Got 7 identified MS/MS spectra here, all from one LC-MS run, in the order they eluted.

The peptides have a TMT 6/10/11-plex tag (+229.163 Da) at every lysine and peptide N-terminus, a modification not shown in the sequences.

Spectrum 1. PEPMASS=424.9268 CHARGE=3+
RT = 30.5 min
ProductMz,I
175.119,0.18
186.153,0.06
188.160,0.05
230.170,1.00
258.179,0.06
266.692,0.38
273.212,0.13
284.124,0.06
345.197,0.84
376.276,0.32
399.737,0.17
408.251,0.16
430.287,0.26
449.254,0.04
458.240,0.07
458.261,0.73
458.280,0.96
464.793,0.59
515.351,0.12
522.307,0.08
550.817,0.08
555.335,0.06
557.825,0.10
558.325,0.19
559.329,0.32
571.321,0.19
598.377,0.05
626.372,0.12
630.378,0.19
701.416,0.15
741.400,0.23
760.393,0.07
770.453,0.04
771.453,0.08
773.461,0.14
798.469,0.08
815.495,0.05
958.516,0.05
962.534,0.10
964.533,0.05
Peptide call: DLPADRK
Confidence in the match: confident
Modifications: only the fixed ones | Chemical formula: C50[13C]8H99N13[15N]2O16 | Order not fixed by the main ion series: none
Matched peaks:
230.170,whole tag
458.280,b_2
345.197,b_1
464.793,y_6 2+
266.692,y_2 2+
376.276,y_1
430.287,a_2
741.400,b_5
630.378,y_3-NH3
399.737,y_5-NH3 2+
408.251,y_5 2+
701.416,y_4-NH3
515.351,y_2-NH3
626.372,b_4
798.469,y_5-NH3
284.124,internal PAD
555.335,b_3
258.179,y_2-NH3 2+
598.377,a_4
815.495,y_5
449.254,b_6 2+

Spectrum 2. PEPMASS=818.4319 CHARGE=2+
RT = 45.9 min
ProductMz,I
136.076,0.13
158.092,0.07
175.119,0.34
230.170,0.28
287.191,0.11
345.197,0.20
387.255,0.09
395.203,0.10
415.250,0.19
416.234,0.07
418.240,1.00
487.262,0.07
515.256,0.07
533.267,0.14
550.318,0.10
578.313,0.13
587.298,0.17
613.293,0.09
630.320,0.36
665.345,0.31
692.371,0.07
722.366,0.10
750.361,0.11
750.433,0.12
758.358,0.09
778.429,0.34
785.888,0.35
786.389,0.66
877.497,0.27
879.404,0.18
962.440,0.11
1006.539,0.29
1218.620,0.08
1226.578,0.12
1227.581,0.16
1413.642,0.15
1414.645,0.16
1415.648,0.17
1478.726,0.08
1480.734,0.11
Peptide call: GQYSLVEPDGSVR
Confidence in the match: confident
Modifications: only the fixed ones | Chemical formula: C68[13C]4H115N18[15N]O24 | Order not fixed by the main ion series: G10-V12
Matched peaks:
418.240,y_4
630.320,y_6
778.429,b_5
175.119,y_1
665.345,b_4
1006.539,b_7
230.170,whole tag
877.497,b_6
415.250,b_2
533.267,y_5
136.076,imm(Y)
578.313,b_3
750.433,a_5
287.191,b_1
550.318,a_3
613.293,y_6-NH3
387.255,a_2
1218.620,b_9
158.092,y_1-NH3
515.256,y_5-H2O
Likely interfering peptide: DAGNYEM(+15.99)ITGYR (2+, m/z 817.89): y_3 395.203, b_2 416.234, b_4 587.298, b_5 750.361, b_6 879.404

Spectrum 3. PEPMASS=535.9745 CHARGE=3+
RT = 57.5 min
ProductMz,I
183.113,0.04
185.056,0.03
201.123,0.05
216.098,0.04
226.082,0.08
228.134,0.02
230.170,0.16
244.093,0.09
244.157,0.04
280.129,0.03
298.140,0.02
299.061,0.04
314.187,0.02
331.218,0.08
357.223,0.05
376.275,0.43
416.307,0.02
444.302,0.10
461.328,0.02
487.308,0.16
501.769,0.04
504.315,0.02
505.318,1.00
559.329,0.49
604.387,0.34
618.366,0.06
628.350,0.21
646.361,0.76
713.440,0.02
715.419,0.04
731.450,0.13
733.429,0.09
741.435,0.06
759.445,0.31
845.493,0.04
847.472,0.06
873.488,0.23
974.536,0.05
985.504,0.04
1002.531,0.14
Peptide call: TIDSLNEVEK
Confidence in the match: confident
Modifications: only the fixed ones | Chemical formula: C64[13C]8H122N14[15N]2O24 | Order not fixed by the main ion series: none
Matched peaks:
505.318,y_2
646.361,b_4
559.329,b_3
376.275,y_1
604.387,y_3
759.445,b_5
873.488,b_6
628.350,b_4-H2O
230.170,whole tag
487.308,y_2-H2O
1002.531,b_7
731.450,a_5
444.302,b_2
733.429,y_4
244.093,internal NE
226.082,internal NE-H2O
331.218,b_1
741.435,b_5-H2O
618.366,a_4
847.472,y_5
974.536,a_7
201.123,internal SL
715.419,y_4-H2O
216.098,internal NE-CO
183.113,internal SL-H2O
845.493,a_6
244.157,y_2-H2O 2+
985.504,b_7-NH3
416.307,a_2
228.134,internal LN

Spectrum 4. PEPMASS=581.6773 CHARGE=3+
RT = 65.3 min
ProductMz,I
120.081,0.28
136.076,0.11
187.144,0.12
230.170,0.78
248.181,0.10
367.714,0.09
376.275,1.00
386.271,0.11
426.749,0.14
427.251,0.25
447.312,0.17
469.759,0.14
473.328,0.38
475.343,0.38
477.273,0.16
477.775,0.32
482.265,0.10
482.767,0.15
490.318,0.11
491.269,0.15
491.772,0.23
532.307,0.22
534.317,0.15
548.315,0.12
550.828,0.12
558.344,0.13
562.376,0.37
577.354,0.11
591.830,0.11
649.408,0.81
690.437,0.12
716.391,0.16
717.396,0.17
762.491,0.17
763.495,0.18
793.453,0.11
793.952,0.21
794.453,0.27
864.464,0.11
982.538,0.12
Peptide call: RYPSFTLSSVK
Confidence in the match: confident
Modifications: only the fixed ones | Chemical formula: C75[13C]8H133N17[15N]2O21 | Order not fixed by the main ion series: Y2-T6
Matched peaks:
376.275,y_1
649.408,y_4
230.170,whole tag
475.343,y_2
562.376,y_3
120.081,imm(F)
532.307,b_2-NH3
762.491,y_5
716.391,b_4-NH3
491.269,b_6 2+
136.076,imm(Y)
386.271,b_1
482.265,b_6-H2O 2+

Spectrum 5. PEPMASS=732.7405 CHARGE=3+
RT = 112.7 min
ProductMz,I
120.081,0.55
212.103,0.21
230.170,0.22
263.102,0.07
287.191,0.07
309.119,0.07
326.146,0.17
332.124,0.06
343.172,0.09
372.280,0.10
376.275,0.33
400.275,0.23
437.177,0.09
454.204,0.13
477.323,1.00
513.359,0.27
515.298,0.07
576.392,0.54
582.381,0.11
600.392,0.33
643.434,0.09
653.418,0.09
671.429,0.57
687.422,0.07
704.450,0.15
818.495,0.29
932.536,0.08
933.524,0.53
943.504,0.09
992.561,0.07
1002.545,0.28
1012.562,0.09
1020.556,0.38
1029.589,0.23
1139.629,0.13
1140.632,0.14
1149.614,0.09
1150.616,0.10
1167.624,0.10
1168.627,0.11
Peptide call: GILSAFDSFPNNQVTK
Confidence in the match: confident
Modifications: only the fixed ones | Chemical formula: C94[13C]8H160N22[15N]2O29 | Order not fixed by the main ion series: none
Matched peaks:
477.323,y_2
671.429,b_5
120.081,imm(F)
576.392,y_3
933.524,b_7
1020.556,b_8
376.275,y_1
600.392,b_4
818.495,b_6
1002.545,b_8-H2O
513.359,b_3
400.275,b_2
1029.589,y_7
230.170,whole tag
212.103,internal PN
326.146,internal PNN
704.450,y_4
1140.632,a_9 isotope
454.204,internal PNNQ
1139.629,a_9
1168.627,b_9 isotope
582.381,b_4-H2O
1167.624,b_9
1150.616,b_9-H2O isotope
372.280,a_2
1012.562,y_7-NH3
653.418,b_5-H2O
1149.614,b_9-H2O
643.434,a_5
932.536,y_6
687.422,y_4-NH3
263.102,internal FD
287.191,b_1
992.561,a_8
515.298,y_7 2+

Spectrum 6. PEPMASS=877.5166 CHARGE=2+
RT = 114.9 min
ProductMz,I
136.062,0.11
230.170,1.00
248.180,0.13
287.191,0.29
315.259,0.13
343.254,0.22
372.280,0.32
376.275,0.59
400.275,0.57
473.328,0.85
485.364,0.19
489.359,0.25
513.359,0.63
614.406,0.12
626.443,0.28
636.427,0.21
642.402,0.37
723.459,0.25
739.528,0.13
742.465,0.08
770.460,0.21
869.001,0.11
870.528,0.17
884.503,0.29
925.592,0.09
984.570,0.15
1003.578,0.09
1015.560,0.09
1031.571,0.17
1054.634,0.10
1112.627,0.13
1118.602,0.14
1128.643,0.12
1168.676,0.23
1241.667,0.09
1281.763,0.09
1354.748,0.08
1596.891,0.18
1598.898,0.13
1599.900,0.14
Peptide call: GILEQNFSFLK
Confidence in the match: confident
Modifications: only the fixed ones | Chemical formula: C77[13C]8H134N16[15N]2O21 | Order not fixed by the main ion series: none
Matched peaks:
230.170,whole tag
513.359,b_3
376.275,y_1
400.275,b_2
642.402,b_4
372.280,a_2
287.191,b_1
884.503,b_6
723.459,y_4
489.359,y_2
770.460,b_5
636.427,y_3
485.364,a_3
870.528,y_5
1031.571,b_7
984.570,y_6
1118.602,b_8
1112.627,y_7
614.406,a_4
869.001,prec-NH3 2+
1241.667,y_8
1003.578,a_7
1354.748,y_9
742.465,a_5

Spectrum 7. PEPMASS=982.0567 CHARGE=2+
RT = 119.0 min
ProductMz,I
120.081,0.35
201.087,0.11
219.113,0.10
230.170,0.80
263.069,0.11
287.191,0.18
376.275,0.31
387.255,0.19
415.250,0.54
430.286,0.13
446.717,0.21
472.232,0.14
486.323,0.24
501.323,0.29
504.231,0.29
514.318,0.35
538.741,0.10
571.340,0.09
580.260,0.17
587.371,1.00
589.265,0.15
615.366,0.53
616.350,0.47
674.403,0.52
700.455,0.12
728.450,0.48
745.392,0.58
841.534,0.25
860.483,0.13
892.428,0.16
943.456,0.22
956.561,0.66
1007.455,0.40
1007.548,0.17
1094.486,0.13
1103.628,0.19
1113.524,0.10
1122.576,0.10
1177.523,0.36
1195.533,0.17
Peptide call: GQVTLIDFWSPNK
Confidence in the match: confident
Modifications: only the fixed ones | Chemical formula: C86[13C]8H145N19[15N]2O24 | Order not fixed by the main ion series: P11-N12
Matched peaks:
587.371,y_3
230.170,whole tag
956.561,b_7
415.250,b_2
615.366,b_4
674.403,y_4
728.450,b_5
514.318,b_3
120.081,imm(F)
376.275,y_1
841.534,b_6
486.323,a_3
387.255,a_2
1103.628,b_8
287.191,b_1
1007.548,y_6
860.483,y_5
700.455,a_5
1122.576,y_7
Likely interfering peptide: SLADEM(+15.99)DSTFAELAGY (2+, m/z 982.95): b_2 430.286, b_3 501.323, b_4 616.350, b_5 745.392, b_6 892.428, b_7 1007.455, b_8 1094.486, b_9 1195.533

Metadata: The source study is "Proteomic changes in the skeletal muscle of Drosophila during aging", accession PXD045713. The biological source of the sample is Drosophila melanogaster. Sample details: run type: fraction series; strain: w1118; material: thorax (skeletal muscle), male; mixed conditions: age 1 week and 8 weeks; fraction: 10. Peptides were produced with trypsin as the protease. These are HCD spectra acquired on Orbitrap Fusion.